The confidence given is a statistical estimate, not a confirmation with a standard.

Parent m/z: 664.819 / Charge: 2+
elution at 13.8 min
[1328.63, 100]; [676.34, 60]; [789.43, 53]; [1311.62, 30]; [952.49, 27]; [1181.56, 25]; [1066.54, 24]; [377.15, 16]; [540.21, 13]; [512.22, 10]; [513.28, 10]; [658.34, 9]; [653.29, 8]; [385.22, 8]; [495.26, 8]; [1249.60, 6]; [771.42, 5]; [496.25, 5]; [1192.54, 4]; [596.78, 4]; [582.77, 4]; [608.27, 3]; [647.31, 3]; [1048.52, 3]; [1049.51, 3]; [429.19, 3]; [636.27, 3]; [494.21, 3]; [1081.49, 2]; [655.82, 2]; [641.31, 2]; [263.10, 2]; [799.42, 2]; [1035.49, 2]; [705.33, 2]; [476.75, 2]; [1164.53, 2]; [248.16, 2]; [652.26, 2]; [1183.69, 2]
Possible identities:
#1 FDNYIYQHTK (firm)
Neutral mass: 1327.623 Da
Order not shown by the fragments: T9-K10
Fragment assignments: 1328.63: precursor | 676.34: y5 | 789.43: y6 | 952.49: y7 | 1181.56: y9 | 1066.54: y8 | 377.15: b3 | 540.21: b4 | 512.22: a4 | 513.28: y4 | 658.34: y5-18 | 653.29: b5 | 385.22: y3 | 495.26: y4-18 | 771.42: y6-18 | 496.25: y4-17 | 582.77: y9-17^2+ | 1048.52: y8-18 | 1049.51: y8-17 | 429.19: int(YQH) | 636.27: b5-17 | 1081.49: b8 | 655.82: precursor-18^2+ | 263.10: b2 | 476.75: y7^2+ | 1164.53: b9-18 | 248.16: y2

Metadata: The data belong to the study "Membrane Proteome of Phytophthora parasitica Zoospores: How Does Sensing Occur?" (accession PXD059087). Species of origin: Phytophthora nicotianae. Flagella and cell bodies separated, membrane proteins enriched (Mem-PER kit), SDS-PAGE gel bands trypsin-digested, C18 desalted; nanoElute C18 Aurora column, timsTOF Pro, positive DDA-PASEF, PEAKS label-free quantification. The sample: material: zoospore flagella membrane fraction; time: zoospore stage; medium: V8 liquid medium, then 2% water agar for 7 days, zoospores released in water; extract: membrane-enriched (Mem-PER), SDS-PAGE gel band in-gel tryptic digest. Proteolysis was carried out with trypsin. Mass spectrometer: timsTOF Pro.